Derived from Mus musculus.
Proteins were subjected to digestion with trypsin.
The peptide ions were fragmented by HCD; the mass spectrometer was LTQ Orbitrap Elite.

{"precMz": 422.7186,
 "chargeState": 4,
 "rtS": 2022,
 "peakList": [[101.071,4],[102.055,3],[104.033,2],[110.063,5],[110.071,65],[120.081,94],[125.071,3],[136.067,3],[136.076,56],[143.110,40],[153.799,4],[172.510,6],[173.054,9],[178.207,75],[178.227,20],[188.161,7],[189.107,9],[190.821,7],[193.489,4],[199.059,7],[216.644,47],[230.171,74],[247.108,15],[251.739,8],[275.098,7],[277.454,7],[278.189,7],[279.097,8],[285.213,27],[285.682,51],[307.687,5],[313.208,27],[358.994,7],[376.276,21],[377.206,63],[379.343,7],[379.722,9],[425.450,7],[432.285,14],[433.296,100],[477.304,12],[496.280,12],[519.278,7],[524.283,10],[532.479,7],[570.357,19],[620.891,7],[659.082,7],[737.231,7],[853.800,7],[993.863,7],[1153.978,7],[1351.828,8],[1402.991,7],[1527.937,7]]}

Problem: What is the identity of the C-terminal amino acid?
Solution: K (lysine).

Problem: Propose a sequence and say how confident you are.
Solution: (tmt)-M(ox)FQYDSTHGK(tmt)
Assignment confidence: 99%
Other possibilities: none in contention

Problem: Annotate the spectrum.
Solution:
101.071  Imm-Q
110.071  Imm-H
120.081  Imm-F
136.076  Imm-Y
230.171  whole tag
279.097  int(YD)
285.682  y3++
376.276  y1
377.206  b1
379.722  y5++
433.296  y2
496.280  a2
570.357  y3

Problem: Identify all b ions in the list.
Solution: b1.

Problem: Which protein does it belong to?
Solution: Glyceraldehyde-3-phosphate dehydrogenase (Gapdh, P16858), residues 44 to 53 (not unique: other genes encoding it, 3).